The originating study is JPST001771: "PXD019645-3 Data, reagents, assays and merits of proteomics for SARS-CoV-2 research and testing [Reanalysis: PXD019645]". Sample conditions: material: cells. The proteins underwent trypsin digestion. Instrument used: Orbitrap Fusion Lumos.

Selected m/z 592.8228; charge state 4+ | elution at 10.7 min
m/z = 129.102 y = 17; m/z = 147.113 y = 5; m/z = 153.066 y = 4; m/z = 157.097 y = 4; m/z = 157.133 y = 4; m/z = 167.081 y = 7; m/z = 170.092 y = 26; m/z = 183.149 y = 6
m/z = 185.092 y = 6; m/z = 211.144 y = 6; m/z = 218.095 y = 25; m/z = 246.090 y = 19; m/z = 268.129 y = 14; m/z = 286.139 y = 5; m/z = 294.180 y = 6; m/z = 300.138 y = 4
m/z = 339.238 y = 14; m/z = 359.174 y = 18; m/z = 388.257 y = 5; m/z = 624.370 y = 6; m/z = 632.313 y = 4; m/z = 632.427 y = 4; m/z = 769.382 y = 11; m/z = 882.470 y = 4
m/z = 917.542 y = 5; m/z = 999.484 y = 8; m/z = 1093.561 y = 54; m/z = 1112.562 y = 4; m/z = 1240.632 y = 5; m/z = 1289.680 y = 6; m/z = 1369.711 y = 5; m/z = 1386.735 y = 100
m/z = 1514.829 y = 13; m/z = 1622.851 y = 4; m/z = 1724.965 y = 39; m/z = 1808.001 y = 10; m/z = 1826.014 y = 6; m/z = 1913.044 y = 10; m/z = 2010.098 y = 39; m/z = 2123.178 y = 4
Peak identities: 147.113 (y1 +K), 388.257 (y3 +IQ), 769.382 (y6 +HED), 882.470 (y7 +L), 1093.561 (y9 +PN), 1289.680 (y11 +PV), 1386.735 (y12 +P), 1514.829 (y13 +K), 1724.965 (y15 +PL), 1826.014 (y16 +T), 1913.044 (y17 +S), 2010.098 (y18 +P), 2123.178 (y19 +L), 246.090 (b2 +NM), 359.174 (b3 +L), 129.102 (y1-H2O), 1369.711 (y12-NH3), 1808.001 (y16-H2O), 218.095 (a2), 157.097 (internal PS-CO), 167.081 (internal PS-H2O), 183.149 (internal LP-CO), 185.092 (internal PS), 211.144 (internal LP), 268.129 (internal PST-H2O), 286.139 (internal PST), 294.180 (internal PPV), 339.238 (internal PLK), 624.370 (internal PSTPLK)
Putative IDs:
1. NMLPSTPLKPPVPNLHEDIQK (prob. 0.99)
Modified residues: none
Elemental formula: C106H174N28O31S
Theoretical neutral mass: 2367.2621 Da
Intensity explained: 87%
Measured neutral mass: 2367.262 Da